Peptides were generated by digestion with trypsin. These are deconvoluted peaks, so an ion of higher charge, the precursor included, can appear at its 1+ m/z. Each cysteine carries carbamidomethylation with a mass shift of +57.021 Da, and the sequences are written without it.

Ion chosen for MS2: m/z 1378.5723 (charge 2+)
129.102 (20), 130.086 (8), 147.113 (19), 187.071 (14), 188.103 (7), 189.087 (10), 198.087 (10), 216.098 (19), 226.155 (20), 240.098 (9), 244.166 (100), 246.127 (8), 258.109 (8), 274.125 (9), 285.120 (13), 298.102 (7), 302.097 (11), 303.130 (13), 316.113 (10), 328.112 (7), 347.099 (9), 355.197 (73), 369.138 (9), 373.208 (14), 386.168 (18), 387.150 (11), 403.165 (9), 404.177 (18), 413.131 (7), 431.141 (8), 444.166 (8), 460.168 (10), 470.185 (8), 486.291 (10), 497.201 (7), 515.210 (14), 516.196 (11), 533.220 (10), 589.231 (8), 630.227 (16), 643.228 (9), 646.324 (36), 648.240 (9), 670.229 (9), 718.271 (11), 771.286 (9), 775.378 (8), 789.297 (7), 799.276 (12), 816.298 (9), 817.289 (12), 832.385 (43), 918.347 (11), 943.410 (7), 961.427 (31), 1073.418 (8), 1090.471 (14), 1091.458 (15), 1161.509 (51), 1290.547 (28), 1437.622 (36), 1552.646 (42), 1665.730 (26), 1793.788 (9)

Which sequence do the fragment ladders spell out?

The precursor's neutral mass is 2755.130 Da, given m/z 1378.5723 and charge 2+.

The y-ion series, read from the C-terminus, with a start of 19.018 (water plus a proton):
y1 147.113: +128.095 = K
y2 244.166: +97.053 = P
y3 373.208: +129.042 = E
y4 486.291: +113.083 = L/I
y5 646.324: +160.033 = C(+57.02)
y 832.385: +186.061 = a gap that fits W, or A + D, or E + G (order open)
y 961.427: +129.042 = E
y 1090.471: +129.044 = E
y 1161.509: +71.038 = A
y 1290.547: +129.038 = E
y 1437.622: +147.075 = F
y 1552.646: +115.024 = D
y 1665.730: +113.084 = L/I
y 1793.788: +128.058 = Q
Last y -> MH+ (whole peptide): 962.35 = an open gap

Stepping through the b ions from the N-terminus, beginning from a proton (1.007):
b2 189.087: +188.080 = a gap that fits G + M, or S + T (order open)
b3 303.130: +114.043 = N
b4 404.177: +101.047 = T
b5 533.220: +129.043 = E
b6 648.240: +115.020 = D

The complement of y 1793.788 lies 315.12 from b 648.240: a gap that fits E + W (order open)

Sequence with mass gaps: (188.080 Da)NTED(315.12 Da)QLDFEAEE(186.061 Da)CLEPK. L is written for L/I.

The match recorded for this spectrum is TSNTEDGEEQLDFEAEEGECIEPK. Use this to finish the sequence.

TS accounts for the 188.080 gap (calc. 188.080).
GEE accounts for the 315.12 gap (calc. 315.107).
GE accounts for the 186.061 gap (calc. 186.064).
The whole peptide comes to 2755.129 Da, against 2755.130 measured.

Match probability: 99%
Fragment annotation:
y1	147.113
y2	244.166
y3	373.208
y4	486.291
y5	646.324
y7	832.385
y8	961.427
y9	1090.471
y10	1161.509
y11	1290.547
y12	1437.622
y13	1552.646
y14	1665.730
y15	1793.788
b2	189.087
b3	303.130
b4	404.177
b5	533.220
b6	648.240
y1-H2O	129.102
y1-NH3	130.086
y2-H2O	226.155
y3-H2O	355.197
y8-H2O	943.410
b3-H2O	285.120
b4-H2O	386.168
b4-NH3	387.150
b5-H2O	515.210
b5-NH3	516.196
b8-H2O	816.298
b8-NH3	817.289
internal GE	187.071
internal NT-CO	188.103
internal NT-H2O	198.087
internal NT	216.098
internal EQ-H2O	240.098
internal EQ	258.109
internal GEE-H2O	298.102
internal EDG	302.097
internal GEE	316.113
internal GEC	347.099
internal ECI	403.165
internal EDGE	431.141
internal NTED	460.168